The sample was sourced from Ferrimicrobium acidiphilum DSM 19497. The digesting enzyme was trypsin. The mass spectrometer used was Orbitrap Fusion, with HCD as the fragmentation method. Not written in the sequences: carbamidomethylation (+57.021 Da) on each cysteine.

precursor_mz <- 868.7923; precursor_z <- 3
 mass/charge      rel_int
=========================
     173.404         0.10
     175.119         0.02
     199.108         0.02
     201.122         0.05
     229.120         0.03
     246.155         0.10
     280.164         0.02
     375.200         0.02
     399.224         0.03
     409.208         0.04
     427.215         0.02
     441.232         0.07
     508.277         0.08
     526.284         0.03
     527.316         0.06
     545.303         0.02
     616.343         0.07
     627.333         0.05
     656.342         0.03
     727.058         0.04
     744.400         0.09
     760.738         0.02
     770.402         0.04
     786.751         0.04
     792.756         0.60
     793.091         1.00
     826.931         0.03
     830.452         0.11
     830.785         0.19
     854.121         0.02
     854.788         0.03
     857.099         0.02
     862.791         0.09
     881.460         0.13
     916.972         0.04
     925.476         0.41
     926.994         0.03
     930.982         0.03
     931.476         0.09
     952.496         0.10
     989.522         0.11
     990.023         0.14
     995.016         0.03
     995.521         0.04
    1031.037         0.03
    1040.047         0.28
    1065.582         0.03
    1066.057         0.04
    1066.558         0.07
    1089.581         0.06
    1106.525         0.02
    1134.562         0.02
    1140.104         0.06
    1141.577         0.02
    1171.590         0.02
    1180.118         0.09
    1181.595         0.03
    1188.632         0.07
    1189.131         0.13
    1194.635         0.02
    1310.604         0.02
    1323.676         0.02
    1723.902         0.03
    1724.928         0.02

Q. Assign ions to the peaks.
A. y1 at 175.12, y2 at 246.16, y3 at 375.20, y5 at 545.30, y6 at 616.34, y7 at 744.40, y8 at 881.46, y8²⁺ at 441.23, y9 at 952.50, y10 at 1065.58, y11 at 1194.64, y12 at 1323.68, y17²⁺ at 925.48, y18²⁺ at 989.52, y19²⁺ at 1040.05, y20²⁺ at 1089.58, y21²⁺ at 1140.10, y22²⁺ at 1188.63, y22³⁺ at 792.76, y23³⁺ at 830.45, b2 at 229.12, b4 at 427.22, b5 at 526.28, b6 at 627.33, b14²⁺ at 770.40, b15²⁺ at 826.93, b16 at 1723.90, b17²⁺ at 930.98, b18²⁺ at 995.02, b20²⁺ at 1066.06, b22²⁺ at 1180.12, y17-NH3²⁺ at 916.97, y19-H2O²⁺ at 1031.04, b4-H2O at 409.21, b5-H2O at 508.28, b22-NH3²⁺ at 1171.59, a2 at 201.12, a4 at 399.22, parent-H2O³⁺ at 862.79, internal-PT at 199.11, internal-PTVTK at 527.32, y22³⁺+i at 793.09, y23³⁺+i at 830.79, y18²⁺+i at 990.02, b18²⁺+i at 995.52, b20²⁺+i at 1066.56, y22²⁺+i at 1189.13

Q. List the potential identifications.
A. N[+0.9840]LPTVTKPTSQLEELAHQAAVEAR
Confidence: 98%